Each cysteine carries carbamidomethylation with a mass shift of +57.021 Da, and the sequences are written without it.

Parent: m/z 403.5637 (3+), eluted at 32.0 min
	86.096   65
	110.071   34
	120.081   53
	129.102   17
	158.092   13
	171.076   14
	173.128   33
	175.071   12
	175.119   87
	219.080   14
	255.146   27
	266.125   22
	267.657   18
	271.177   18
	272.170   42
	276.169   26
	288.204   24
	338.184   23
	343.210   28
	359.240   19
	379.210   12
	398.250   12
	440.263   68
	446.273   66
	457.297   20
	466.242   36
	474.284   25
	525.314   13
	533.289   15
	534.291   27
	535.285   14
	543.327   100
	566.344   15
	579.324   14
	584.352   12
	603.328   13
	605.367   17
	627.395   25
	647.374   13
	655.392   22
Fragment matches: 175.119 y1 +R, 288.204 y2 +L, 359.240 y3 +A, 446.273 y4 +S, 543.327 y5 +P, 272.170 y5++, 338.184 b3 +SLH, 466.242 b4 +Q, 579.324 b5 +L, 158.092 y1-NH3, 271.177 y2-NH3, 525.314 y5-H2O, 173.128 a2, 266.125 int. HQ, 379.210 int. LHQ, 86.096 L/I immonium, 110.071 H immonium
Assignment: SLHQLSPSALR
Certainty: 99%
Lower-ranked matches: nothing close
Elemental formula: C52H89N17O16
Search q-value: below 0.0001
Protein: Uncharacterized protein (TGME49_284620, S8FB83)
Position in protein: 1965-1975
Organism: Toxoplasma gondii
Neutral mass: 1207.669 Da

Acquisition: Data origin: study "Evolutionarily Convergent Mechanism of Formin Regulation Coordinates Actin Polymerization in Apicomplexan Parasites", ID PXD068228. The sample analysed here came from Toxoplasma gondii ME49. Experimental condition: strain: ME49; extract: in-gel tryptic digest. Proteolysis was carried out with trypsin. Instrument of acquisition: Orbitrap Eclipse.